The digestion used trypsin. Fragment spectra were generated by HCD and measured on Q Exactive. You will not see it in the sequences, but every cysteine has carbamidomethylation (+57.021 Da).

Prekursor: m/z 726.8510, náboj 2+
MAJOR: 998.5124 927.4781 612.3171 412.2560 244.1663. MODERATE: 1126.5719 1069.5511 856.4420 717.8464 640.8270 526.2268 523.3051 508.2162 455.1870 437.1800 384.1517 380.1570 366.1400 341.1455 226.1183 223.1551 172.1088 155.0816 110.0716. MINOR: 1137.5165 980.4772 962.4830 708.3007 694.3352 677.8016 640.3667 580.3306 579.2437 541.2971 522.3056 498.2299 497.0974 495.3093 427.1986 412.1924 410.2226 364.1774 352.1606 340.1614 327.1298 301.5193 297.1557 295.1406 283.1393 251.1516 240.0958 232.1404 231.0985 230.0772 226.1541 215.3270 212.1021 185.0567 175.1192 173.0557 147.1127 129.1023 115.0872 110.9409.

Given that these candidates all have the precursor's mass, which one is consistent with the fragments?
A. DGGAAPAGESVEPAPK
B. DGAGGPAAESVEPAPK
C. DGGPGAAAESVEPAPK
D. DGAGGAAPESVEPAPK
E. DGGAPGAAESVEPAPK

Candidate C: DGGPGAAAESVEPAPK. Count the b and y ions that match: 10 for A, 12 for B, 18 for C, 8 for D and 14 for E.

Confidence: very high, 99%
Matched peaks: 129.10: y1-H2O+ | 147.11: y1+ | 155.08: int. GP | 173.06: b2+ | 212.10: int. GGP | 226.12: int. PGA | 226.15: y2-H2O+ | 230.08: b3+ | 244.17: y2+ | 283.14: int. GPGA | 297.16: int. PGAA | 327.13: b4+ | 366.14: b5-H2O+ | 384.15: b5+ | 412.26: y4+ | 437.18: b6-H2O+ | 455.19: b6+ | 498.23: a7+ | 508.22: b7-H2O+ | 526.23: b7+ | 541.30: y5+ | 612.32: y13++ | 640.37: y6+ | 640.83: y14++ | 708.30: b9-H2O+ | 717.85: parent-H2O++ | 856.44: y8+ | 927.48: y9+ | 998.51: y10+ | 1069.55: y11+ | 1126.57: y12+